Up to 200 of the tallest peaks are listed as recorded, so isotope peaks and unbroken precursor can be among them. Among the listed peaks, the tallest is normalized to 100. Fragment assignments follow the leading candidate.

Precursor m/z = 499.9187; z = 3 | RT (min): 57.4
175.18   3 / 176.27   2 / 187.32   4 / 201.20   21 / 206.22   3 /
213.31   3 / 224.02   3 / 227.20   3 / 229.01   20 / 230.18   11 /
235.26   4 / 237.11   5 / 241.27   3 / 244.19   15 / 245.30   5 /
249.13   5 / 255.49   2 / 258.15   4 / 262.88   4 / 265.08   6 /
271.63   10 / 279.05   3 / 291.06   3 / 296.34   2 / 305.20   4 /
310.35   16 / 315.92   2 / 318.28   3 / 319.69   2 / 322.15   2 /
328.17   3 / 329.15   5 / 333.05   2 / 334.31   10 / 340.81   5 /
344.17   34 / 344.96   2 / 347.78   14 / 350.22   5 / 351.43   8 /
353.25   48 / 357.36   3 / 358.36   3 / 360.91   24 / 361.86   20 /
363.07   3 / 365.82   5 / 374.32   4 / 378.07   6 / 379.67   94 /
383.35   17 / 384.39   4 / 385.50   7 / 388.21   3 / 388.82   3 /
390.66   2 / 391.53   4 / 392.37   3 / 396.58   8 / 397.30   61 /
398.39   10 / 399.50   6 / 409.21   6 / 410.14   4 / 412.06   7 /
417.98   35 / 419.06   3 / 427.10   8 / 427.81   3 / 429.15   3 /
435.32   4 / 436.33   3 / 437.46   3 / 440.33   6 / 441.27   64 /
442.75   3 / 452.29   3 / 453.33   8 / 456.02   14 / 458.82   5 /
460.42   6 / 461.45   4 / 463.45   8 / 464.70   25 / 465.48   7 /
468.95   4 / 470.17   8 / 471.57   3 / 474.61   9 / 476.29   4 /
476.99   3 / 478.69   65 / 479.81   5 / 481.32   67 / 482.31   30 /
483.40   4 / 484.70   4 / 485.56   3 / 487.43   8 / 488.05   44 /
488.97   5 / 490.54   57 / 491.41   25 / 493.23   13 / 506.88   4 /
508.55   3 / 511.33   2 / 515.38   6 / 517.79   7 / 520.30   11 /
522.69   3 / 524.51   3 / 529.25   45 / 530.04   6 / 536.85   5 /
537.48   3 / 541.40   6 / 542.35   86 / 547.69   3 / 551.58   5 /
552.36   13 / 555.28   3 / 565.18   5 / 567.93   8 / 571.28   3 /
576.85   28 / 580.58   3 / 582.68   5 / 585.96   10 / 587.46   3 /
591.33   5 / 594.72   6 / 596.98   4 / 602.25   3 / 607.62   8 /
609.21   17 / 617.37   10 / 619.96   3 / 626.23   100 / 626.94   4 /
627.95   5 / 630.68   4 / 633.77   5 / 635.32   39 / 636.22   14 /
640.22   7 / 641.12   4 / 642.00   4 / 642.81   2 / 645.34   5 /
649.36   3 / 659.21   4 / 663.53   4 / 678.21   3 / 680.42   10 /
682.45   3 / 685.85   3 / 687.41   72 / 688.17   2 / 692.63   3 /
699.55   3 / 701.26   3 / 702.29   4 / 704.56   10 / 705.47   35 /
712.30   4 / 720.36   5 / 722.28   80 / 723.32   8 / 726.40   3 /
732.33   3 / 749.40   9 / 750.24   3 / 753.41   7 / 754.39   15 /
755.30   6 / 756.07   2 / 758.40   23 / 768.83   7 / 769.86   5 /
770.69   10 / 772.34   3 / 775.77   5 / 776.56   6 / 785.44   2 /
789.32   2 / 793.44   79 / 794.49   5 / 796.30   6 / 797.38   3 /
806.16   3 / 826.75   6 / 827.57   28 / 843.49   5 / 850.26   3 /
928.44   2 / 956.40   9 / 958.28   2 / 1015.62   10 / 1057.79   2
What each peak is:
441.27	y3 +MER[+6.0201]
542.35	y4 +T
705.47	y5 +Y
635.32	y11 2+
229.01	b2 +DI
552.36	b5 +VHS
609.21	b6 +G
722.28	b7 +L
793.44	b8 +A
397.30	b8 2+
956.40	b9 +Y
478.69	b9 2+
529.25	b10 2+ +T
758.40	y6-H2O
576.85	y10-H2O 2+
520.30	b10-H2O 2+
201.20	a2
585.96	y10 2+ or b11-H2O 2+
723.32	b7 isotope
794.49	b8 isotope
Peptide call: DIVHSGLAYTMER[+6.0201]
Confidence in the match: near certain, 99%
Competing matches: none
PTMs: a heavy SILAC label on R13
Calculated mass: 1496.7389 Da
Error: -3.1 ppm
Backbone bonds with an ion: 7 of 12
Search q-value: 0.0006
Source protein: Glutamate dehydrogenase 1, mitochondrial (Glud1, P26443)
Species: Mus musculus

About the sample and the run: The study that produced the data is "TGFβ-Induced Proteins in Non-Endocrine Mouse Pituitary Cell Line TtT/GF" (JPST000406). The sample was prepared from Mus musculus. Sample details: strain: TtT/GF; material: cultured cells; silac mix: vehicle (light) and TGFβ (heavy); fraction: fraction 8. Digestion enzyme: trypsin. What were the spectra measured on? LTQ Orbitrap. MS2 resolution: low (0.5 m/z tolerance).